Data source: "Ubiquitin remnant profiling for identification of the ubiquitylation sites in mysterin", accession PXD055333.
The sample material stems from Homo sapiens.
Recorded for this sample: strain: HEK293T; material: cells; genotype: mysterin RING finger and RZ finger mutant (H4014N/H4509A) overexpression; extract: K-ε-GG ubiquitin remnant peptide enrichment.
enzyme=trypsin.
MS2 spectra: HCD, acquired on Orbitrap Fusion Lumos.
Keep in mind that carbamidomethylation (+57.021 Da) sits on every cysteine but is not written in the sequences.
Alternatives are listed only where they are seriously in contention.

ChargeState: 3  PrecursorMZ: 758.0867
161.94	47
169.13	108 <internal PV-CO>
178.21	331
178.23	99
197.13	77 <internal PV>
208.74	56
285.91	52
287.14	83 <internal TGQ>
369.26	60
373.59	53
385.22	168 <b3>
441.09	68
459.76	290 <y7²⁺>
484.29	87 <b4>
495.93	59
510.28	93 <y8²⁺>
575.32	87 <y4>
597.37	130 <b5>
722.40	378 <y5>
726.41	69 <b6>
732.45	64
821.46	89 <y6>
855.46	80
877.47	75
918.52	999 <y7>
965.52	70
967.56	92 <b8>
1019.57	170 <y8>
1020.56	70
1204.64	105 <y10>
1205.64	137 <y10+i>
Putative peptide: AAK[+114.0429]VLEQLTGQTPVFSK[+114.0429]AR
Certainty: 0.90
Alternative assignments: none in contention
Modifications: a diglycine remnant of ubiquitin on K3 and a diglycine remnant of ubiquitin on K17
Theoretical neutral mass: 2271.2335 Da
Error: +2.1 ppm
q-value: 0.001
Protein: Large ribosomal subunit protein uL5 (RPL11, P62913)
Residues: 36-54
Precursor neutral mass: 2271.238 Da
Order taken from the database: A1-K3, Q7-L8, G10-Q11, S16-R19